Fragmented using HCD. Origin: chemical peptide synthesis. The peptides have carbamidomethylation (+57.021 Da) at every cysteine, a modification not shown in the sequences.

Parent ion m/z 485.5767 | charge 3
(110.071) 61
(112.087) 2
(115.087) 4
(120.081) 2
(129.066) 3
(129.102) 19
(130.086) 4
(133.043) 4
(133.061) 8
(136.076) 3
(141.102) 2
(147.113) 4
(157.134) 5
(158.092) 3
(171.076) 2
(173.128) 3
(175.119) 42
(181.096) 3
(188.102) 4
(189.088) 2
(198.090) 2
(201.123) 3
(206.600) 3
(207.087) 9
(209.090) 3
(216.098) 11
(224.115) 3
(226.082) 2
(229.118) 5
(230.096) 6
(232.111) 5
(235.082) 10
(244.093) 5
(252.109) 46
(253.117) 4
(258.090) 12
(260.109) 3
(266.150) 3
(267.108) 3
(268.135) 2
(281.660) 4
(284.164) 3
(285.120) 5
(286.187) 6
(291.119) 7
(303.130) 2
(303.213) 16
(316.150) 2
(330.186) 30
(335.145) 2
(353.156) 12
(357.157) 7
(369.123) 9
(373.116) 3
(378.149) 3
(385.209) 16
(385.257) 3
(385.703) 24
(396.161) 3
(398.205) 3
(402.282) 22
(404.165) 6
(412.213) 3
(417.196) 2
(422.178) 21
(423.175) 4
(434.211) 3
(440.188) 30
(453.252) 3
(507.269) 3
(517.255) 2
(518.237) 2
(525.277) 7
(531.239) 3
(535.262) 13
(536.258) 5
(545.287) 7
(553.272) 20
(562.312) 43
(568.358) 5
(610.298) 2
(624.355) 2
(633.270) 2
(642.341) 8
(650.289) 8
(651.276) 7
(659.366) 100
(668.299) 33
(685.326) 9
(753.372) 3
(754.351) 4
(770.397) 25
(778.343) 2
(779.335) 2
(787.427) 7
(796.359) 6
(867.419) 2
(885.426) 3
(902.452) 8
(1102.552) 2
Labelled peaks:
immonium H	110.071
immonium R-NH3	112.087
immonium C(cam)	133.043
y1-NH3	158.092
int. TS-H2O	171.076
int. SL-CO	173.128
y1	175.119
int. NT-CO	188.102
int. TS	189.088
int. SL	201.123
int. NT	216.098
a2	224.115
int. LD	229.118
int. PC-CO	230.096
int. CV-CO	232.111
b2-NH3	235.082
int. DQ	244.093
b2	252.109
int. PC	258.090
int. CV	260.109
b5-H2O²⁺	268.135
y4²⁺	281.660
int. NTS-H2O	285.120
y2-NH3	286.187
int. NTS	303.130
y2	303.213
int. SLD	316.150
y5²⁺	330.186
b3-H2O	335.145
b3	353.156
int. PCV	357.157
y3-NH3	385.257
y6-NH3²⁺	385.703
y3	402.282
int. TSLD	417.196
b4-H2O	422.178
b4	440.188
a5	525.277
b5-H2O	535.262
y4-NH3	545.287
b5	553.272
y4	562.312
y5-NH3	642.341
b6-H2O	650.289
b6-NH3	651.276
y5	659.366
b6	668.299
y6-NH3	770.397
b7-H2O	778.343
b7-NH3	779.335
y6	787.427
b7	796.359
y7-NH3	885.426
y7	902.452
Interpretation: HNTSLDQPCVKR
Estimated confidence: confident
Formula: C59H99N21O20S
Theoretical neutral mass: 1453.7096 Da
Precursor error: -0.9 ppm
Intensity explained: 78%
Precursor neutral mass: 1453.708 Da